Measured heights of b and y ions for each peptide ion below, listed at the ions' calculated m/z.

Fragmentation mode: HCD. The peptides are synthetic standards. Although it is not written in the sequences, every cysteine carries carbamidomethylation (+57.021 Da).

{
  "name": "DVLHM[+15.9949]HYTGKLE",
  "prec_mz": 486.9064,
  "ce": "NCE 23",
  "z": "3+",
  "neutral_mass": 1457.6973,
  "data": [[148.060, 0.17, "y1"], [215.103, 0.28, "b2"], [261.145, 0.06, "y2"], [328.187, 0.04, "b3"], [355.690, 0.11, "y6++"], [375.174, 0.16, "b6++"], [389.239, 0.02, "y3"], [424.219, 0.03, "y7++"], [446.261, 0.09, "y4"], [456.705, 0.17, "b7++"], [465.246, 0.06, "b4"], [497.737, 0.18, "y8++"], [507.229, 0.05, "b8++"], [547.309, 0.27, "y5"], [566.266, 0.50, "y9++"], [599.787, 0.10, "b10++"], [612.281, 0.02, "b5"], [622.808, 1.00, "y10++"], [656.329, 0.10, "b11++"], [710.372, 0.10, "y6"], [749.340, 0.12, "b6"], [847.431, 0.02, "y7"]]
}

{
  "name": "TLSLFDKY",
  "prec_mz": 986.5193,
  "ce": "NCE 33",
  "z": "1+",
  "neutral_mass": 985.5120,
  "data": [[215.139, 0.65, "b2"], [302.171, 1.00, "b3"], [310.176, 0.66, "y2"], [415.255, 0.21, "b4"], [425.203, 0.48, "y3"], [562.324, 0.10, "b5"], [572.271, 0.57, "y4"], [677.350, 0.15, "b6"], [685.356, 0.19, "y5"], [772.388, 0.37, "y6"], [805.445, 0.09, "b7"], [885.472, 0.05, "y7"]]
}

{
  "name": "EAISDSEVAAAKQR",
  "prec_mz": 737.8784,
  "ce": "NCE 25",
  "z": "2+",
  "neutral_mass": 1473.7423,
  "data": [[175.119, 0.11, "y1"], [201.087, 0.65, "b2"], [303.178, 0.18, "y2"], [314.171, 0.29, "b3"], [401.203, 0.10, "b4"], [431.272, 0.24, "y3"], [480.267, 0.16, "y9++"], [502.310, 0.29, "y4"], [516.230, 0.14, "b5"], [537.781, 0.08, "y10++"], [573.347, 0.45, "y5"], [581.297, 0.70, "y11++"], [603.262, 0.08, "b6"], [637.839, 0.85, "y12++"], [644.384, 0.82, "y6"], [673.357, 0.25, "y13++"], [732.305, 0.18, "b7"], [743.452, 0.57, "y7"], [831.373, 0.14, "b8"], [872.495, 0.23, "y8"], [902.410, 0.09, "b9"], [959.527, 0.53, "y9"], [973.447, 0.09, "b10"], [1044.484, 0.08, "b11"], [1074.554, 0.39, "y10"], [1161.586, 1.00, "y11"], [1274.670, 0.09, "y12"], [1300.638, 0.05, "b13"]]
}

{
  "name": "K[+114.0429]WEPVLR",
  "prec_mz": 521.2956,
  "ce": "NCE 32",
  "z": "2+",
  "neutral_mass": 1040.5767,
  "data": [[175.119, 0.24, "y1"], [288.203, 0.08, "y2"], [387.271, 0.03, "y3"], [429.224, 0.18, "b2"], [484.324, 0.95, "y4"], [558.267, 0.22, "b3"], [613.367, 1.00, "y5"], [754.388, 0.05, "b5"], [799.446, 0.61, "y6"]]
}

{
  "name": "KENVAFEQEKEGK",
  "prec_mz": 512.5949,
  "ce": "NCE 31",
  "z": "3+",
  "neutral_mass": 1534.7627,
  "data": [[147.113, 0.21, "y1"], [204.134, 0.60, "y2"], [231.140, 0.06, "y4++"], [258.145, 0.16, "b2"], [271.650, 0.10, "b5++"], [295.661, 0.03, "y5++"], [333.177, 0.19, "y3"], [359.690, 0.14, "y6++"], [372.188, 0.13, "b3"], [409.706, 0.06, "b7++"], [424.211, 0.17, "y7++"], [461.272, 0.38, "y4"], [471.256, 0.54, "b4"], [497.746, 0.33, "y8++"], [533.264, 0.35, "y9++"], [538.256, 0.05, "b9++"], [542.293, 1.00, "b5"], [582.798, 0.14, "y10++"], [590.314, 0.57, "y5"], [639.820, 0.37, "y11++"], [666.825, 0.32, "b11++"], [689.362, 0.56, "b6"], [695.336, 0.29, "b12++"], [704.341, 0.75, "y12++"], [718.373, 0.56, "y6"], [818.404, 0.25, "b7"], [847.416, 0.43, "y7"], [946.463, 0.08, "b8"], [994.484, 0.37, "y8"], [1065.521, 0.25, "y9"], [1075.505, 0.14, "b9"]]
}